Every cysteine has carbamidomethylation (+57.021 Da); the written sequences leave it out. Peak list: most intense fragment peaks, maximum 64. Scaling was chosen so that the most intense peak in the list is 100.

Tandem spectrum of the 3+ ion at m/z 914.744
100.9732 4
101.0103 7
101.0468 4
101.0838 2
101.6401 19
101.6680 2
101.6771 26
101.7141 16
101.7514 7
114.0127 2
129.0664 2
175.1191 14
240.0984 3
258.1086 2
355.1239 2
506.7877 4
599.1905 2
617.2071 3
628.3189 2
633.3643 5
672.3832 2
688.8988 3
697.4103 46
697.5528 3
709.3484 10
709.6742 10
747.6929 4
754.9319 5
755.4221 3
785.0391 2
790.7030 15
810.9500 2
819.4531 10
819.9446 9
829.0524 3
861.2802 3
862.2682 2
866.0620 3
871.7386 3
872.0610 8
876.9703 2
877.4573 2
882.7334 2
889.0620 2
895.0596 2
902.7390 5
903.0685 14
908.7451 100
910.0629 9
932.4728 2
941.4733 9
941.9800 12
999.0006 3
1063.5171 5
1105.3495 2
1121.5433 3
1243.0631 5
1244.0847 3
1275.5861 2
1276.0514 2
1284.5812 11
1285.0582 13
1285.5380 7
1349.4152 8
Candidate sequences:
* EQDEDEDEDEDKPRPSRPSQGKR [0.99]
Modified residues: none; Elemental formula: C108H172N36O48; Monoisotopic mass: 2741.2125 Da; Matched intensity: 57%; Cleavages seen: 14 of 22; Neutral mass: 2741.210 Da
Explained peaks:
175.1191 y1
672.3832 y6
506.7877 y9++
633.3643 y11++
697.4103 y12++
754.9319 y13++
819.4531 y14++
876.9703 y15++
941.4733 y16++
999.0006 y17++
1063.5171 y18++
790.7030 y20+++
1243.0631 y21++
829.0524 y21+++
871.7386 y22+++
258.1086 b2
617.2071 b5
861.2802 b7
1105.3495 b9
1349.4152 b11
1284.5812 b22++
688.8988 y12-NH3++
932.4728 y16-H2O++
240.0984 b2-H2O
355.1239 b3-H2O
599.1905 b5-H2O
1276.0514 b22-NH3++
908.7451 precursor-H2O+++
941.9800 y16++ isotope

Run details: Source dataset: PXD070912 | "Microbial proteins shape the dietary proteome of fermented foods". Bead-beating lysis in 5% SDS, S-Trap digestion with trypsin, 1 µg peptides on 75 cm PepMap C18 nanoLC, 140 min gradient, Orbitrap Exploris 480 DDA top-15. Conditions of this sample: material: tempeh; extract: SDS lysate, S-Trap tryptic peptides. Proteins were cut into peptides with trypsin. Fragmentation was carried out by HCD, with Orbitrap Exploris 480 as the instrument.